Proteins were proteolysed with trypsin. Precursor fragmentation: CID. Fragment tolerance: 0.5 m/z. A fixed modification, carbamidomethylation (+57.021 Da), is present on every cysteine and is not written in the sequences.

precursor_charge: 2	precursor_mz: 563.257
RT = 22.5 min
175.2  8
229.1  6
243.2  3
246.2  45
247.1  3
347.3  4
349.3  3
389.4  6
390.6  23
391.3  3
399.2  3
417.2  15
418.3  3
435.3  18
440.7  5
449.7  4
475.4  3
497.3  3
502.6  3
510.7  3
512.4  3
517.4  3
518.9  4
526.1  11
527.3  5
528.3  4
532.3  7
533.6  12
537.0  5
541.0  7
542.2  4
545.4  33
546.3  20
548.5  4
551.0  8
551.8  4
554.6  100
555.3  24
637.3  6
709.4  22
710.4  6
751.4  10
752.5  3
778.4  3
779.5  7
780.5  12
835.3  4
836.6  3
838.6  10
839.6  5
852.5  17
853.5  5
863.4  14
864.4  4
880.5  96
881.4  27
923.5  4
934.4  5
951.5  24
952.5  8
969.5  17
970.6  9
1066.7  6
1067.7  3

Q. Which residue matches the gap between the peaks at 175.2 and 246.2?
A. Between the peaks lies a gap of 71.0, matching alanine (A), for which the residue mass is 71.0.

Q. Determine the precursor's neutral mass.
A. That works out to 1124.499 Da: (m/z − 1.00728) × 2.

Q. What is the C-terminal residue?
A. It is arginine (R).

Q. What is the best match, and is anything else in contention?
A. {"RMEGYNEAR": 0.98}

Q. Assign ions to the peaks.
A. 554.6 (parent-H2O^2) | 880.5 (b(7)) | 246.2 (y(2)) | 881.4 (b(7) isotope) | 951.5 (b(8)) | 709.4 (y(6)) | 969.5 (y(8)) | 417.2 (b(3)) | 863.4 (b(7)-NH3) | 751.4 (b(6)) | 838.6 (y(7)) | 970.6 (y(8) isotope) | 175.2 (y(1)) | 710.4 (y(6) isotope) | 637.3 (b(5)) | 389.4 (a(3)) | 839.6 (y(7) isotope) | 934.4 (b(8)-NH3) | 864.4 (b(7)-NH3 isotope) | 923.5 (a(8)) | 752.5 (b(6) isotope) | 418.3 (b(3) isotope) | 399.2 (b(3)-H2O)

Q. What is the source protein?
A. Ribosomal silencing factor RsfS (rsfS, A0A0H3K8T6), residues 68 to 76.

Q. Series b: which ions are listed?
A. b3, b5, b6, b7 and b8.

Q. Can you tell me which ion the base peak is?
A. At m/z 554.6 the ion is parent-H2O^2, which denotes the whole peptide after loss of water.

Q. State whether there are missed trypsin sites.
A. 1 found, after R1.